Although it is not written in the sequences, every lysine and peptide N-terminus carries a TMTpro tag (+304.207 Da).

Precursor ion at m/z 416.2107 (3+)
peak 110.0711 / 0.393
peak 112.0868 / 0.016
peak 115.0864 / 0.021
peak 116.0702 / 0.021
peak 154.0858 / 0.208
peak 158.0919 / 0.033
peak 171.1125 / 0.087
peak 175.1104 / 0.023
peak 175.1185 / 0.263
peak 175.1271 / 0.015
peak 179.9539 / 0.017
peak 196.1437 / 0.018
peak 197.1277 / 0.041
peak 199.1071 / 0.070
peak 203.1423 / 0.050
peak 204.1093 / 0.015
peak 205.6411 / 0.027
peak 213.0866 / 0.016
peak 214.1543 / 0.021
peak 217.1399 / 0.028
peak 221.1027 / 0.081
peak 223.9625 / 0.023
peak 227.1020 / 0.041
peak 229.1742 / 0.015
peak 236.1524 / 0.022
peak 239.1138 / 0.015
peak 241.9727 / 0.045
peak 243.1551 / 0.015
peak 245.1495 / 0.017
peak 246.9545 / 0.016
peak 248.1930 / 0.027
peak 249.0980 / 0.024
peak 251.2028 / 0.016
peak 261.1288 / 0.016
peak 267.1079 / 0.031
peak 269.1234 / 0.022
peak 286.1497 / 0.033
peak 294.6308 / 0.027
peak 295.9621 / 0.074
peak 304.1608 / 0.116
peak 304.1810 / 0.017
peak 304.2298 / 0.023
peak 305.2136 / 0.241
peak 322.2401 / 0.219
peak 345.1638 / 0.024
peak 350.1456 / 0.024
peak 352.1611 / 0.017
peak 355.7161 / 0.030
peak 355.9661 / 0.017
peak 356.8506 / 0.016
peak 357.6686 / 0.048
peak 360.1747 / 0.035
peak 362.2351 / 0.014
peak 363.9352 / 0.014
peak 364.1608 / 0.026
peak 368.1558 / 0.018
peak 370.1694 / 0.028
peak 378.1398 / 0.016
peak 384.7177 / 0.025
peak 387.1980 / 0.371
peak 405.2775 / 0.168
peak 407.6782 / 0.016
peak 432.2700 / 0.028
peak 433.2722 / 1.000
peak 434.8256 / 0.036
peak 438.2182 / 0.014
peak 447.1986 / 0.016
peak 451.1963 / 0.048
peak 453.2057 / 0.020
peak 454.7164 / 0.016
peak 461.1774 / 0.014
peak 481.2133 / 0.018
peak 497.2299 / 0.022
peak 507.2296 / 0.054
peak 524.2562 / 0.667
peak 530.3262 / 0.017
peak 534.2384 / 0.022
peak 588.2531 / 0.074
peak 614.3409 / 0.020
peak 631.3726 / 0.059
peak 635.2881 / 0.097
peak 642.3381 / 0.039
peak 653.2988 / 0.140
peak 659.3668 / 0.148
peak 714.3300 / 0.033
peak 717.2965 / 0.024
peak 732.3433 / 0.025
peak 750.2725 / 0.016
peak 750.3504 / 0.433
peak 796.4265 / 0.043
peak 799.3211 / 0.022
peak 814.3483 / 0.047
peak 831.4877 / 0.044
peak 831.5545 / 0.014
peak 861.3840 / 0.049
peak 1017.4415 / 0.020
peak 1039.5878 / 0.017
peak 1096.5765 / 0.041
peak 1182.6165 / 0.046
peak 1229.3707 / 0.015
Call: QPEHM(+15.99)ER
Probability: 99%
Mods: oxidation on M5 | Calculated monoisotopic mass: 1245.6097 Da | Mass error: +0.5 ppm | Explained intensity: 64% | Cleavages seen: 6 of 6 | Measured neutral mass: 1245.610 Da | Order not shown by the fragments: none
Identified fragments: 175.1185 (y1); 304.1608 (y2); 451.1963 (y3); 588.2531 (y4); 294.6308 (y4^2); 717.2965 (y5); 814.3483 (y6); 407.6782 (y6^2); 433.2722 (b1); 530.3262 (b2); 659.3668 (b3); 796.4265 (b4); 158.0919 (y1-NH3); 286.1497 (y2-H2O); 387.1980 (y3-CH4SO); 524.2562 (y4-CH4SO); 653.2988 (y5-CH4SO); 350.1456 (y5-H2O^2); 750.3504 (y6-CH4SO); 642.3381 (b3-NH3); 405.2775 (a1); 631.3726 (a3); 364.1608 (int(PEH)); 110.0711 (Imm-H); 112.0868 (Imm-R-NH3); 305.2136 (tag ion)

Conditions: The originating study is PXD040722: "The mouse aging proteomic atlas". The sample derives from Mus musculus. Sample details: strain: C57BL/6J; genotype: wild type; mixed in run: ages 6, 15, 24 and 30 months. Digestion: trypsin. Instrument of acquisition: Orbitrap Fusion Lumos.